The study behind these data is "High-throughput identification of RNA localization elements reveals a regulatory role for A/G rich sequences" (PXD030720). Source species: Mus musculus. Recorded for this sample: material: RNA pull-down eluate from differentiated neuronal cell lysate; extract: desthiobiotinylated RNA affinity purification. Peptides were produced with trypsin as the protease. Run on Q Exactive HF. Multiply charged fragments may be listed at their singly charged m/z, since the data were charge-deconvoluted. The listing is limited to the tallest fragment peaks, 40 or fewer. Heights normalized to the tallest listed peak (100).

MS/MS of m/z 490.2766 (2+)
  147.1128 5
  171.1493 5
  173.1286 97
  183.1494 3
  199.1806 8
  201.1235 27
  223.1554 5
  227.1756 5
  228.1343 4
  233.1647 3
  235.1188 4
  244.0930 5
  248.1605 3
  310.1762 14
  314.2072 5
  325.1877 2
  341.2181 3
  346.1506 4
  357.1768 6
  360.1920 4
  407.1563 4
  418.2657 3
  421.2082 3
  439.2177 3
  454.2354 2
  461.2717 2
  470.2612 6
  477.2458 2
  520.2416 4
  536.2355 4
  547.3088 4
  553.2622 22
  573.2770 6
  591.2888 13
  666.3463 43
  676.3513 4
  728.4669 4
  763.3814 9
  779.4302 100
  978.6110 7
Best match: SIILNEYK (near certain)
PTMs: none; Theoretical neutral mass: 978.5386 Da; Precursor error: +0.1 ppm; Bonds covered: 6 of 7; Protein: Polyribonucleotide nucleotidyltransferase 1, mitochondrial (Pnpt1, Q8K1R3); Location: 350-357; Organism: Mus musculus; Measured neutral mass: 978.539 Da; Stretches of unproven order: S1-I2
Matched peaks: 147.1128 = y1, 310.1762 = y2, 439.2177 = y3, 553.2622 = y4, 666.3463 = y5, 779.4302 = y6, 201.1235 = b2, 314.2072 = b3, 421.2082 = y3-H2O, 536.2355 = y4-NH3, 173.1286 = a2, 199.1806 = II-CO internal, 227.1756 = II internal, 228.1343 = LN internal, 244.0930 = NE internal, 341.2181 = ILN internal, 357.1768 = LNE internal, 407.1563 = NEY internal, 470.2612 = ILNE internal, 520.2416 = LNEY internal